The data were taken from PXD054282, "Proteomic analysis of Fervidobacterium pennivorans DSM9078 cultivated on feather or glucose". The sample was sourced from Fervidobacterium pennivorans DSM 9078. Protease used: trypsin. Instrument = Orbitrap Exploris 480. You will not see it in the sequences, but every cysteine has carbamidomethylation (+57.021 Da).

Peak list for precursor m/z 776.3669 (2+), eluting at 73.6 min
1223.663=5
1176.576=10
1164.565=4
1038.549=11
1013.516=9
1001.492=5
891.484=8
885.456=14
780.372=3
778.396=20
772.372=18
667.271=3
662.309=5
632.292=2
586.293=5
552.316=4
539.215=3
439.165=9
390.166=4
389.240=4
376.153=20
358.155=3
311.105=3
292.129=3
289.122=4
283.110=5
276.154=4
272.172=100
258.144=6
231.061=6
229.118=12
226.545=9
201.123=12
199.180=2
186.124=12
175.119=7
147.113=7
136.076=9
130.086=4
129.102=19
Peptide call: DIM[+15.9949]YQIWQADPR 99%
Modified residues: oxidation on M3
Monoisotopic mass: 1550.7188 Da
Explained intensity: 63%
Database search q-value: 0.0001
Observed mass: 1550.719 Da
Residues the ladder does not order: D1-I2, Q8-D10
Labelled peaks: {"272.172": "y(2)", "376.153": "b(3)", "772.372": "y(6)", "885.456": "y(7)", "229.118": "b(2)", "201.123": "a(2)", "1176.576": "y(9)", "136.076": "Imm-Y", "439.165": "internal M[+15.9949]YQ", "1013.516": "y(8)", "175.119": "y(1)", "586.293": "y(5)", "283.110": "internal M[+15.9949]Y-CO", "662.309": "y(10)++", "311.105": "internal M[+15.9949]Y", "539.215": "b(4)", "292.129": "internal YQ", "667.271": "b(5)"}